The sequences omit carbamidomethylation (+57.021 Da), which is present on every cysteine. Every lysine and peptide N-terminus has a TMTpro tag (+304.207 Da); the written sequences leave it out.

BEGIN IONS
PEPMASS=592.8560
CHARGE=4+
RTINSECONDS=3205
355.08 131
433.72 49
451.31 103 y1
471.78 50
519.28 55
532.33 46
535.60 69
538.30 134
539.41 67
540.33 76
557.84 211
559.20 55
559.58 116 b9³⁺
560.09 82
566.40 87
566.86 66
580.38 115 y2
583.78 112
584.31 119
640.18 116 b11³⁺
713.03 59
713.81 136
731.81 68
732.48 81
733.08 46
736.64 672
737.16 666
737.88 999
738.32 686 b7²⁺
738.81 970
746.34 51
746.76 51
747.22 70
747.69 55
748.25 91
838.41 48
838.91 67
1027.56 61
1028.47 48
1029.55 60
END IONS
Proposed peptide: KELERPNEAIEK (prob. 95%)
Calculated mass: 2367.3943 Da
Backbone bonds with an ion: 4 of 11
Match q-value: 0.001

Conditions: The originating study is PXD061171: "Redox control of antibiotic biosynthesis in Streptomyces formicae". The sample material stems from Streptomyces formicae. The sample: material: whole-cell biomass; medium: SFM agar; time: 5 days growth. The peptides result from digestion with trypsin. Run on Orbitrap Eclipse, fragmented with CID. Fragment tolerance: 0.5 m/z.